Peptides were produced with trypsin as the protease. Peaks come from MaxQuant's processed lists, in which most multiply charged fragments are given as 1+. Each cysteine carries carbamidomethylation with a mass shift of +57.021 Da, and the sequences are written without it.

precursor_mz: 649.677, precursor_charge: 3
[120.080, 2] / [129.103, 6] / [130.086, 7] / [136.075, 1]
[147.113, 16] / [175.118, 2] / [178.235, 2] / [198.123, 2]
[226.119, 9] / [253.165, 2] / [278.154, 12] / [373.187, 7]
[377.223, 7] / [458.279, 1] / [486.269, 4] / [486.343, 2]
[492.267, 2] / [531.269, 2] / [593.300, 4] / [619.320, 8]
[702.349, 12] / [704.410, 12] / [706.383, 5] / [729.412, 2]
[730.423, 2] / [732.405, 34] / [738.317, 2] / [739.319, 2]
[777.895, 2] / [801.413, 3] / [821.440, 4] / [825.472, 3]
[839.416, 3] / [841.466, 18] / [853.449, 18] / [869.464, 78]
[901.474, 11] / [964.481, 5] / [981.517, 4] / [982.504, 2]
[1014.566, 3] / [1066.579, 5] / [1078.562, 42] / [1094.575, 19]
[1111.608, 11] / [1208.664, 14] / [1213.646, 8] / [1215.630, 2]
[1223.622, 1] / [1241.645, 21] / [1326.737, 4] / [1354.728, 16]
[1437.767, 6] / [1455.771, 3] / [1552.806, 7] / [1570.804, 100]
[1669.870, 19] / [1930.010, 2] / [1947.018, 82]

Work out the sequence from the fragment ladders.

With a charge of 3+, the precursor at m/z 649.677 amounts to 1946.009 Da as a neutral molecule.

y series (read from the C-terminus; start 19.018, water plus a proton):
y1 147.113: +128.095 = K
y2 278.154: +131.041 = M
y3 377.223: +99.069 = V
y5 593.300: +216.077 = possibly D + T, or E + S
y6 706.383: +113.083 = L/I
y7 853.449: +147.066 = F
y8 981.517: +128.068 = Q
y9 1078.562: +97.045 = P
y10 1215.630: +137.068 = H
From: last y ion; to: whole peptide (MH+); difference: 731.39 = an open gap

For the b series, read from the N-terminus and start from a proton (1.007):
b 619.320: +618.313 = an open gap
b 732.405: +113.085 = L/I
b 869.464: +137.059 = H
b 1094.575: +225.111 = possibly P + Q
b 1241.645: +147.070 = F
b 1354.728: +113.083 = L/I
b 1455.771: +101.043 = T
b 1570.804: +115.033 = D
b 1669.870: +99.066 = V
Mass difference, last b ion to MH+ minus H2O: 259.14 = possibly K + M

From these steps alone: (618.313 Da)LHPQFLTDVMK. Leu and Ile weigh the same, so both are written L.

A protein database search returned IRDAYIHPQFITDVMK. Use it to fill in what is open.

- IRDAY: calculated 618.313, observed 618.313
Its calculated mass is 1946.008 Da, and the precursor gives 1946.009.

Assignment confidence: very high
Ion assignments: y1 147.113 | y2 278.154 | y3 377.223 | y5 593.300 | y6 706.383 | y7 853.449 | y8 981.517 | y9 1078.562 | y10 1215.630 | y14++ 839.416 | b5 619.320 | b6 732.405 | b7 869.464 | b9 1094.575 | b10 1241.645 | b11 1354.728 | b12 1455.771 | b13 1570.804 | b14 1669.870 | y1-H2O 129.103 | y1-NH3 130.086 | y8-NH3 964.481 | y9-NH3++ 531.269 | b2-NH3 253.165 | b12-H2O 1437.767 | b13-H2O 1552.806 | a6 704.410 | a7 841.466 | a9 1066.579 | a10 1213.646 | a11 1326.737 | p 1947.018 | int. PQ-CO 198.123 | int. PQ 226.119 | int. PQF 373.187 | int. PQFI 486.269 | int. PQFITD 702.349 | Imm-F 120.080 | Imm-Y 136.075